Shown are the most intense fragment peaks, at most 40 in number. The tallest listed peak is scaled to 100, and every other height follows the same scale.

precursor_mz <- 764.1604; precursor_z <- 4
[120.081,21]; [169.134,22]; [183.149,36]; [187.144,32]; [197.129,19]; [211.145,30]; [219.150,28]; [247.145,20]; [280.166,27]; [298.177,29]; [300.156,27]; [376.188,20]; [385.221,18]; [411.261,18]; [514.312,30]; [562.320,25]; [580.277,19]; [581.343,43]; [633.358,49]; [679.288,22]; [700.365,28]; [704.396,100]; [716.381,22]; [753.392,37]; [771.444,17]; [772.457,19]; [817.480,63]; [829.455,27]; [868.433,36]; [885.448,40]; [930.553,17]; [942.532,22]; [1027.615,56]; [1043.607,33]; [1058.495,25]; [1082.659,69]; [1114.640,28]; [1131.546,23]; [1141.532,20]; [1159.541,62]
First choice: DRLPVGDDW(kyn)TPVTLLEGGTPLIAATNLSK (0.40)
Measured neutral mass: 3052.612 Da
Annotation: y7 = 704.396, y8 = 817.480, b10 = 1159.541, y10 = 1027.615, y6 = 633.358, b5 = 581.343, b7 = 753.392, internal LP-CO = 183.149, y10²⁺ = 514.312, internal LP = 211.145, internal TPV = 298.177, internal LEG = 300.156, internal TPV-H2O = 280.166, b9 = 1058.495, y5 = 562.320, a10 = 1131.546, internal PV-CO = 169.134, b10-H2O = 1141.532, internal PV = 197.129, b10²⁺ = 580.277, internal PVTL = 411.261, b3 = 385.221

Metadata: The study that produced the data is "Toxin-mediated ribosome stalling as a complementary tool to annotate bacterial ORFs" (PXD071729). Organism of origin: Mycobacterium tuberculosis H37Rv. Proteolysis was carried out with trypsin. For these measurements the instrument was Orbitrap Eclipse.